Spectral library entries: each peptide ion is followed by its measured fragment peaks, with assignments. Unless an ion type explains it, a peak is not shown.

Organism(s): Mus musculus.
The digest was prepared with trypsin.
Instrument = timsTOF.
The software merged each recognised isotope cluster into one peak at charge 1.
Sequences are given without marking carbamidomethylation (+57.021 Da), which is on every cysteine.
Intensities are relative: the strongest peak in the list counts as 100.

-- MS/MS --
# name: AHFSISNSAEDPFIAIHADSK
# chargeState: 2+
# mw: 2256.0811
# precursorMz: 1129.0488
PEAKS
181.109  9 = a2
209.104  86 = b2
234.145  8 = y2
285.134  4 = int(HF)
324.129  7 = int(HAD)
338.162  7 = b3-H2O
349.172  8 = y3
356.172  71 = b3
420.209  19 = y4
425.194  26 = b4-H2O
443.204  31 = b4
528.293  10 = a5
538.274  40 = b5-H2O
556.289  10 = b5
557.269  70 = y5
625.308  7 = b6-H2O
643.321  10 = b6
670.354  19 = y6
679.396  5 = int(PFIAIH)
739.353  5 = b7-H2O
741.390  39 = y7
757.361  7 = b7
844.397  11 = b8
854.479  4 = y8
915.430  8 = b9
1044.473  10 = b10
1098.596  100 = y10
1142.483  10 = b11-NH3
1159.503  51 = b11
1213.622  14 = y11
1342.663  13 = y12
1403.622  7 = b13
1413.699  13 = y13
1500.730  19 = y14
1516.722  11 = b14
1614.780  12 = y15
1684.792  7 = y16-NH3
1701.826  19 = y16
1814.898  9 = y17
1884.914  4 = y18-NH3
2048.988  5 = y19
2049.998  9 = y19 isotope
Probability correct: 99%

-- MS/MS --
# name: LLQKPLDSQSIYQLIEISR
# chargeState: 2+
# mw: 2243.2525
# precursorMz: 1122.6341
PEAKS
175.119  2 = y1
183.149  1 = int(PL-CO)
199.181  8 = a2
211.145  1 = int(PL)
227.176  9 = b2
242.150  5 = int(LQ)
257.161  12 = int(QK)
262.151  4 = y2
326.170  1 = int(PLD)
355.234  15 = b3
370.245  2 = int(LQK)
375.235  3 = y3
483.329  3 = b4
504.279  6 = y4
617.363  3 = y5
693.469  1 = b6
730.446  3 = y6
808.496  5 = b7
858.505  3 = y7
1021.570  7 = y8
1134.648  2 = y9
1221.681  6 = y10
1349.750  2 = y11
1436.772  17 = y12
1551.798  6 = y13
1664.886  4 = y14
1761.938  100 = y15
1873.015  2 = y16-NH3
2001.068  7 = y17-NH3
Probability correct: 99%